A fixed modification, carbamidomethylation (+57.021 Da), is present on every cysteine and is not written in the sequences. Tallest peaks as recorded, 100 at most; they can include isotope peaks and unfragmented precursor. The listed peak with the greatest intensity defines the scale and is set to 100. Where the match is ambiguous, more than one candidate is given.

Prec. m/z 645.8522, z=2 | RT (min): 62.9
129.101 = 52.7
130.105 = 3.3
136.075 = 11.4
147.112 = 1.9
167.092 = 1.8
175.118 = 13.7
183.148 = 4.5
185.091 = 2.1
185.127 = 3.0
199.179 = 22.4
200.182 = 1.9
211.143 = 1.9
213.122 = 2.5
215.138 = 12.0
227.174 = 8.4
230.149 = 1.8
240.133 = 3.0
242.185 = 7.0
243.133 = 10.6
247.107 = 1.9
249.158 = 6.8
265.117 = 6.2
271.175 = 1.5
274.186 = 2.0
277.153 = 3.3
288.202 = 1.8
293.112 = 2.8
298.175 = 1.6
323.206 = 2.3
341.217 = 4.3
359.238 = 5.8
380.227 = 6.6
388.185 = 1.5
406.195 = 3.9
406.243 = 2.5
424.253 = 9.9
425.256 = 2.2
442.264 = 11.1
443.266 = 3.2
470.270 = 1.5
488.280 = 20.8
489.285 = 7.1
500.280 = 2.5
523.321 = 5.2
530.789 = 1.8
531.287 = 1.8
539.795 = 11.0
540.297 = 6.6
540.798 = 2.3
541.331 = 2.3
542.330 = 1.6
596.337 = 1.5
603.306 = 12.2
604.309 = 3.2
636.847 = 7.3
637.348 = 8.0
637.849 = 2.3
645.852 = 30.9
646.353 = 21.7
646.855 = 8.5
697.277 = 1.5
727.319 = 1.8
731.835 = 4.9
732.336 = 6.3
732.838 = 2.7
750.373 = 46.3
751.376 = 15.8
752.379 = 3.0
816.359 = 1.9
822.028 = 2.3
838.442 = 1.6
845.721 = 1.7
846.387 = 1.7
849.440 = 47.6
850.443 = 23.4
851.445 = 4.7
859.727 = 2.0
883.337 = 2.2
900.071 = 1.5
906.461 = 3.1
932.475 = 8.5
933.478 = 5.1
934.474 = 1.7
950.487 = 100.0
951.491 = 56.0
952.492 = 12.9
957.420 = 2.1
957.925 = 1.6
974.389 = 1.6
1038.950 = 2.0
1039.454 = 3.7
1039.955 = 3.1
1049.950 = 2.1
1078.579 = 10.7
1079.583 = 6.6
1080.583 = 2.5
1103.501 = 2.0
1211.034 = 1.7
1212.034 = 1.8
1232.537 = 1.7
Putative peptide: (ac)-GLKTVFDEAIR
Assignment confidence: fairly confident, 85%
Theoretical neutral mass: 1289.6980 Da | Precursor mass error: -6.3 ppm | Precursor neutral mass: 1289.690 Da | Order taken from the database: none
Ion assignments:
175.118,y1
185.127,a2
213.122,b2
230.149,internal KT
242.185,internal LK
271.175,y2-NH3
288.202,y2
323.206,b3-H2O
341.217,b3
359.238,y3
424.253,b4-H2O
425.256,b4-H2O isotope
442.264,b4
443.266,b4 isotope
470.270,y4-H2O
488.280,y4
489.285,y4 isotope
523.321,b5-H2O
530.789,y9-H2O^2
531.287,y9-H2O^2 isotope
539.795,y9^2
540.297,y9^2 isotope
540.798,y9^2 2nd isotope
541.331,b5
542.330,b5 isotope
596.337,y10^2
603.306,y5
604.309,y5 isotope
636.847,parent-H2O^2
637.348,parent-H2O^2 isotope
637.849,parent-H2O^2 2nd isotope
645.852,parent^2
646.353,parent^2 isotope
646.855,parent^2 2nd isotope
750.373,y6
751.376,y6 isotope
752.379,y6 2nd isotope
849.440,y7
850.443,y7 isotope
851.445,y7 2nd isotope
932.475,b8
933.478,b8 isotope
934.474,b8 2nd isotope
950.487,y8
951.491,y8 isotope
952.492,y8 2nd isotope
1078.579,y9
1079.583,y9 isotope
1080.583,y9 2nd isotope

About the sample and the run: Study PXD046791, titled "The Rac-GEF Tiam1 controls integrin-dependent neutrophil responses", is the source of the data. Taxonomy: Mus musculus. Protein cleavage by trypsin. Fragment spectra were generated by HCD and measured on Orbitrap Fusion Lumos.